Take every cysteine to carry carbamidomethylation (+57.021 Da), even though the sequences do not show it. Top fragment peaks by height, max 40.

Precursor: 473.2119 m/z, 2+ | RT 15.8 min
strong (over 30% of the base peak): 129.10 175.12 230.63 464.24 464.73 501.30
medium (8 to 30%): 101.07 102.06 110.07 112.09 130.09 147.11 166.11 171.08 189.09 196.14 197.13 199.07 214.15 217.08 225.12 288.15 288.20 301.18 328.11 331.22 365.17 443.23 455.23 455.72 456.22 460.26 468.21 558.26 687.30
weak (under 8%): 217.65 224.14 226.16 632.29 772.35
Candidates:
* ESPDTN(deam)GPK 0.75
* another sequence or form 0.25
Measured neutral mass: 944.409 Da
Fragment matches:
y1-H2O: 129.10
a1: 102.06
y7++: 365.17
y1: 147.11
b2-H2O: 199.07
y3: 301.18
b2: 217.08
y1-NH3: 130.09
a2: 189.09
y2-H2O: 226.16
y6: 632.29

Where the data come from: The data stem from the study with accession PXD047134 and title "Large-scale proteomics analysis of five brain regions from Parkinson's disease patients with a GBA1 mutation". The sample was prepared from Homo sapiens. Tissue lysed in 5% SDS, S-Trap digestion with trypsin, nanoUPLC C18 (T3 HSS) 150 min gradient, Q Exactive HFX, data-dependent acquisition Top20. Experimental condition: material: brain tissue; clinical group: idiopathic Parkinson's disease. Digestion protease: trypsin. Fragmentation type: HCD.